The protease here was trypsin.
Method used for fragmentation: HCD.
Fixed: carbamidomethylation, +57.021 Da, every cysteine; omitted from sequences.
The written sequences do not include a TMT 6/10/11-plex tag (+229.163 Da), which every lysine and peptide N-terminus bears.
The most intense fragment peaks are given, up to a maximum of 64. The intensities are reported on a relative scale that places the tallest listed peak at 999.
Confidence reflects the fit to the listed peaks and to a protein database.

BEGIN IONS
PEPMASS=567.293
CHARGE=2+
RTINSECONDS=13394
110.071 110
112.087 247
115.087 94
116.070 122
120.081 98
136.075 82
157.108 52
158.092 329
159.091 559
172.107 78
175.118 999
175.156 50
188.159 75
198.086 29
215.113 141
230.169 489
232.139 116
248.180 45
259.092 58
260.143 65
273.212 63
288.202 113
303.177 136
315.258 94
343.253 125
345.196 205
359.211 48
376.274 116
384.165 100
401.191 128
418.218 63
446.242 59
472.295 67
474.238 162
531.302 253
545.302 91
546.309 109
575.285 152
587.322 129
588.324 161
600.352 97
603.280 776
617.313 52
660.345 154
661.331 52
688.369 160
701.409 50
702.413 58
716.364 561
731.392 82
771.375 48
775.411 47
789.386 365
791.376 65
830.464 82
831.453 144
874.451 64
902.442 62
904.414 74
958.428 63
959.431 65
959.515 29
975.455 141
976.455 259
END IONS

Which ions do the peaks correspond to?
175.118 y1; 603.280 b3; 716.364 b4; 159.091 immonium W; 230.169 cleaved tag; 789.386 y6; 158.092 y1-17; 531.302 y4; 112.087 immonium R-17; 345.196 b1; 474.238 b2; 688.369 a4; 660.345 y5; 575.285 a3; 215.113 y2-17; 401.191 y3-17; 232.139 y2; 874.451 a5; 418.218 y3; 902.442 b5; 446.242 a2; 259.092 int. EE; 157.108 y1-18; 771.375 y6-18

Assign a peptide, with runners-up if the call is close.
DEELWGR - secure

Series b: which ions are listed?
b1, b2, b3, b4 and b5.